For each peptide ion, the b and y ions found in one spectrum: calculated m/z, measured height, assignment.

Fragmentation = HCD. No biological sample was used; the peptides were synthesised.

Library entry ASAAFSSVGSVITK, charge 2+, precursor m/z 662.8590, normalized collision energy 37
147.113	159	y_1
159.076	317	b_2
230.114	999	b_3
248.160	476	y_2
301.151	412	b_4
361.245	476	y_3
448.219	48	b_5
460.313	159	y_4
547.345	143	y_5
604.366	555	y_6
703.435	206	y_7
790.467	349	y_8
877.499	619	y_9
1024.567	317	y_10
1095.604	95	y_11
1166.642	32	y_12

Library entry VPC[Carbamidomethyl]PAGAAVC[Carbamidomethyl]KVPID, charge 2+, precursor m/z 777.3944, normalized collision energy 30
134.045	10	y_1
197.128	100	b_2
247.129	60	y_2
344.182	999	y_3
357.159	280	b_3
443.250	80	y_4
525.249	40	b_5
556.273	100	b_11^2
571.345	20	y_5
599.318	70	y_12^2
605.807	200	b_12^2
653.308	40	b_7
654.334	90	b_13^2
679.334	70	y_13^2
710.876	90	b_14^2
724.345	130	b_8
727.860	130	y_14^2
731.376	40	y_6
823.413	160	b_9
901.481	30	y_8
983.444	100	b_10
1029.540	30	y_10
1111.539	210	b_11
1197.630	130	y_12
1210.607	500	b_12
1357.660	30	y_13

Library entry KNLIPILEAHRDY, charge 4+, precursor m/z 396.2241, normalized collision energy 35
182.081	659	y_1
243.145	160	b_2
295.638	80	y_4^2
297.108	60	y_2
331.156	120	y_5^2
356.229	999	b_3
371.861	180	y_9^3
395.678	70	y_6^2
452.220	280	y_7^2
453.209	160	y_3
469.313	190	b_4
508.762	150	y_8^2
557.288	290	y_9^2
566.366	30	b_5
590.268	200	y_4
661.305	420	y_5
790.348	460	y_6
903.432	659	y_7
1016.516	120	y_8